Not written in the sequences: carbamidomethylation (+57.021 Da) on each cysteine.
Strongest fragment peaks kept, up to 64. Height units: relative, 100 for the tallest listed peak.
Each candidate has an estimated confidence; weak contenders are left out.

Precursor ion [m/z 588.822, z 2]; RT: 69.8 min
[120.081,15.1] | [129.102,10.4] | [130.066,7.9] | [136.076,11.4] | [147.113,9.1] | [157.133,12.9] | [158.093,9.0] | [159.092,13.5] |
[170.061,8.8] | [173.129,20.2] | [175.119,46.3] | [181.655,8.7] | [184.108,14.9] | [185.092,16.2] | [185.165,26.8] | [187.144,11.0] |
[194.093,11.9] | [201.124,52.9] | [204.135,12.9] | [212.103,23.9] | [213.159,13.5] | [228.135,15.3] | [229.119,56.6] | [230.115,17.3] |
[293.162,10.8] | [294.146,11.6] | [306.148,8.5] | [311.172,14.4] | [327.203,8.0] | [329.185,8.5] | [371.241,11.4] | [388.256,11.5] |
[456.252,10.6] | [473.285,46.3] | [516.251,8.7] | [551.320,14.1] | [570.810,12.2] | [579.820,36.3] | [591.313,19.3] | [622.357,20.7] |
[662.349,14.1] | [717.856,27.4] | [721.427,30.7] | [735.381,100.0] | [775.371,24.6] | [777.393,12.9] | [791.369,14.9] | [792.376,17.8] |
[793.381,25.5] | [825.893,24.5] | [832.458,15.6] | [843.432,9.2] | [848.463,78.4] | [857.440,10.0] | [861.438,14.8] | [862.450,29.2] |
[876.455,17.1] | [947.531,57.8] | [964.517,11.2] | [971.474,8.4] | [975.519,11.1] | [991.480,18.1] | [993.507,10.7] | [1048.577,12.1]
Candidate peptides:
1) QTVLFDQAVR: 99%
Formula: C52H85N15O16
Intensity explained: 37%
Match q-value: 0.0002
Precursor neutral mass: 1175.629 Da
Marked peaks:
[120.081,15.1] "Imm-F" | [129.102,10.4] "unassigned" | [130.066,7.9] "unassigned" | [136.076,11.4] "unassigned" | [147.113,9.1] "unassigned" | [157.133,12.9] "unassigned" | [158.093,9.0] "y1-NH3" | [159.092,13.5] "unassigned" |
[170.061,8.8] "unassigned" | [173.129,20.2] "unassigned" | [175.119,46.3] "y1" | [181.655,8.7] "unassigned" | [184.108,14.9] "unassigned" | [185.092,16.2] "unassigned" | [185.165,26.8] "unassigned" | [187.144,11.0] "unassigned" |
[194.093,11.9] "unassigned" | [201.124,52.9] "unassigned" | [204.135,12.9] "unassigned" | [212.103,23.9] "b2-H2O" | [213.159,13.5] "unassigned" | [228.135,15.3] "unassigned" | [229.119,56.6] "unassigned" | [230.115,17.3] "b2" |
[293.162,10.8] "unassigned" | [294.146,11.6] "unassigned" | [306.148,8.5] "unassigned" | [311.172,14.4] "b3-H2O" | [327.203,8.0] "unassigned" | [329.185,8.5] "b3" | [371.241,11.4] "unassigned" | [388.256,11.5] "unassigned" |
[456.252,10.6] "y4-NH3" | [473.285,46.3] "y4" | [516.251,8.7] "unassigned" | [551.320,14.1] "unassigned" | [570.810,12.2] "unassigned" | [579.820,36.3] "parent-H2O^2" | [591.313,19.3] "unassigned" | [622.357,20.7] "unassigned" |
[662.349,14.1] "unassigned" | [717.856,27.4] "unassigned" | [721.427,30.7] "unassigned" | [735.381,100.0] "y6" | [775.371,24.6] "unassigned" | [777.393,12.9] "unassigned" | [791.369,14.9] "unassigned" | [792.376,17.8] "unassigned" |
[793.381,25.5] "unassigned" | [825.893,24.5] "unassigned" | [832.458,15.6] "unassigned" | [843.432,9.2] "unassigned" | [848.463,78.4] "y7" | [857.440,10.0] "unassigned" | [861.438,14.8] "unassigned" | [862.450,29.2] "unassigned" |
[876.455,17.1] "unassigned" | [947.531,57.8] "y8" | [964.517,11.2] "unassigned" | [971.474,8.4] "unassigned" | [975.519,11.1] "unassigned" | [991.480,18.1] "unassigned" | [993.507,10.7] "unassigned" | [1048.577,12.1] "y9"

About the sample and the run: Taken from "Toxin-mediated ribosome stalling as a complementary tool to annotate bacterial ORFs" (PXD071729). Taxonomy: Mycobacterium tuberculosis H37Rv. Proteolysis was carried out with trypsin. Which instrument? Orbitrap Eclipse.